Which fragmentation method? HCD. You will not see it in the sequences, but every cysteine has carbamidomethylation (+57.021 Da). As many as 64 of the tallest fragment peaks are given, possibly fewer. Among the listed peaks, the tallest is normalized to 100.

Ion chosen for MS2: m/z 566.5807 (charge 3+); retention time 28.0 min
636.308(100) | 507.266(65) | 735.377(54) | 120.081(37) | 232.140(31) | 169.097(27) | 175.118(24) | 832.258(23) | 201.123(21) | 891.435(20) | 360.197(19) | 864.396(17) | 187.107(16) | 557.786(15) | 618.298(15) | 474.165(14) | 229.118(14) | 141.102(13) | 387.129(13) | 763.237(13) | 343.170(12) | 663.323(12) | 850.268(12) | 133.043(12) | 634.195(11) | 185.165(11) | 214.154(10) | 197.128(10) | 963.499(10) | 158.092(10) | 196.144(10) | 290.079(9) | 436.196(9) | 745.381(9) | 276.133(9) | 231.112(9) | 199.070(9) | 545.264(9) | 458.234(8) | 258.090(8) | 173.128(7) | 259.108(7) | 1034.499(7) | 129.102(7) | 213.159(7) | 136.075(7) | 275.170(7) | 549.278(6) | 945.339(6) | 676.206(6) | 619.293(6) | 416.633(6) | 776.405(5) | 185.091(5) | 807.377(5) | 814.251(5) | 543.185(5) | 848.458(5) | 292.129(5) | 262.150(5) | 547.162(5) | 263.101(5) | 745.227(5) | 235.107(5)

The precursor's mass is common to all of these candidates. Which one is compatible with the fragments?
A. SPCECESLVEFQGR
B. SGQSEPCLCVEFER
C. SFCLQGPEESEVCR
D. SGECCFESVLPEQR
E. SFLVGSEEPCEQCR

(A)

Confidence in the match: confident
Peak assignments: 120.081 F immonium, 133.043 C(cam) immonium, 158.092 y1-NH3, 173.128 internal SL-CO, 175.118 y1, 185.091 b2, 185.165 internal LV-CO, 201.123 internal SL, 213.159 internal LV, 229.118 internal VE, 232.140 y2, 258.090 internal PC, 276.133 internal FQ, 290.079 internal CE, 343.170 y3-NH3, 360.197 y3, 387.129 internal PCE, 474.165 b4, 507.266 y4, 547.162 internal PCEC, 618.298 y5-H2O, 634.195 b5, 636.308 y5, 676.206 internal PCECE, 735.377 y6, 745.227 b6-H2O, 763.237 b6, 832.258 b7-H2O, 848.458 y7, 850.268 b7, 945.339 b8-H2O